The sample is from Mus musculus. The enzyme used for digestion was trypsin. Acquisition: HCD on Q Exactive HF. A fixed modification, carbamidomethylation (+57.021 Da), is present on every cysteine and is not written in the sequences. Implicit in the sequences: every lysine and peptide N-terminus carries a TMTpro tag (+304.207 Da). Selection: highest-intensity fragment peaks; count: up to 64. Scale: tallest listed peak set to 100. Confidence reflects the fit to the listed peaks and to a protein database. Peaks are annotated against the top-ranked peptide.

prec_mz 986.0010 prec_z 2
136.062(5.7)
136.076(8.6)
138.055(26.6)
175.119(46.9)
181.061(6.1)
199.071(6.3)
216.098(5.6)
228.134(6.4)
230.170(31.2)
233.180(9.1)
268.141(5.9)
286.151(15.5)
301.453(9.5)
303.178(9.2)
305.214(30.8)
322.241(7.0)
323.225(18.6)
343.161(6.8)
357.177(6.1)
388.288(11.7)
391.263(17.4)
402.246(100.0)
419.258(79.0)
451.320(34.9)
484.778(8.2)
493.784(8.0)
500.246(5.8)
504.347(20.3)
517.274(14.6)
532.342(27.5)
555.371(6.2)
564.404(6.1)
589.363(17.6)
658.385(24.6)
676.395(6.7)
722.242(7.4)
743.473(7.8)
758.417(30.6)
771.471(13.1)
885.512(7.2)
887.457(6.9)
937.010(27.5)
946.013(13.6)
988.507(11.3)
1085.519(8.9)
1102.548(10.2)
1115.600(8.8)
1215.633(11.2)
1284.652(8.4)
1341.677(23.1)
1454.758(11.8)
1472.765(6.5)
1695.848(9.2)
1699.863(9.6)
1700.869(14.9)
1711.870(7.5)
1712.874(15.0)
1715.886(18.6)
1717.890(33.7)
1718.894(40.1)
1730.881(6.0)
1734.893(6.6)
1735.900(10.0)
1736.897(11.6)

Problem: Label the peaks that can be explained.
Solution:
mz,ion
175.119,y1
303.178,y2
402.246,y3
517.274,y4
758.417,y6
887.457,y7
988.507,y8
1102.548,y9
1215.633,y10
419.258,b1
532.342,b2
589.363,b3
286.151,y2-NH3
500.246,y4-NH3
1085.519,y9-NH3
1284.652,y11-H3PO4
1341.677,y12-H3PO4
1454.758,y13-H3PO4
658.385,b4-H3PO4
771.471,b5-H3PO4
885.512,b6-H3PO4
1115.600,b8-H3PO4
391.263,a1
504.347,a2
937.010,prec-H3PO4^2
216.098,int NT
228.134,int IN
343.161,int QDV
357.177,int LQD
305.214,whole tag

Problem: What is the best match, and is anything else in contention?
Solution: NLGS(ph)INTELQDVQR (0.99)

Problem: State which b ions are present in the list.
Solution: b1, b2 and b3.